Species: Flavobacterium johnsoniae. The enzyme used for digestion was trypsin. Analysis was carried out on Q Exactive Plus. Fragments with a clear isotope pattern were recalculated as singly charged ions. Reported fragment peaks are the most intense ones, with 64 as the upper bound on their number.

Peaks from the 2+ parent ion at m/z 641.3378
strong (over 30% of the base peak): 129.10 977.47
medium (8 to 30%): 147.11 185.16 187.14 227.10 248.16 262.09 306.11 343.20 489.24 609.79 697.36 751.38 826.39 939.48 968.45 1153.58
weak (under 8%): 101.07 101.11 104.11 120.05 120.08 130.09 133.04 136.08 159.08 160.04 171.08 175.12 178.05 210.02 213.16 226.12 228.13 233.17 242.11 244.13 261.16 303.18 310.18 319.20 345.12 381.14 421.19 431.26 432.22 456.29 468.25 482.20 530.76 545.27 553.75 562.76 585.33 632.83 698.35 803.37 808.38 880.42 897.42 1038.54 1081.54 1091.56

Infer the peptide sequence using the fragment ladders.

Precursor (2+) at m/z 641.3378: neutral mass 1280.661 Da.

y series, C-terminal residue first, counted from water plus a proton (19.018):
y1 147.11: +128.09 = K
y2 248.16: +101.05 = T
y3 319.20: +71.04 = A
y? 697.36: +378.16 = residues not identified by this step
y? 826.39: +129.03 = E
y? 939.48: +113.09 = L/I
y? 1038.54: +99.06 = V
y? 1153.58: +115.04 = D
From the final y ion to the whole peptide (MH+): 128.09 = K

For the b series, read from the N-terminus and start from a proton (1.007):
b2 244.13: +243.12 = maybe D + K, or R + S; order not shown
b3 343.20: +99.07 = V
b4 456.29: +113.09 = L/I
b5 585.33: +129.04 = E

So far the sequence reads KDVLE[378.16 Da]ATK, with masses in place of the unread parts. Read L as L or I.

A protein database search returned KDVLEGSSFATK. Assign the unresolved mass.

- GSSF: calculated 378.154, observed 378.16
Calculated mass 1280.661 Da; observed 1280.661 Da.

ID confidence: high, 99%
Marked peaks: 147.11 [y1], 248.16 [y2], 319.20 [y3], 697.36 [y7], 826.39 [y8], 939.48 [y9], 1038.54 [y10], 1153.58 [y11], 244.13 [b2], 343.20 [b3], 456.29 [b4], 585.33 [b5], 129.10 [y1-H2O], 130.09 [y1-NH3], 808.38 [y8-H2O], 226.12 [b2-H2O], 227.10 [b2-NH3], 101.11 [a1], 632.83 [prec-NH3 2+], 120.08 [Imm-F]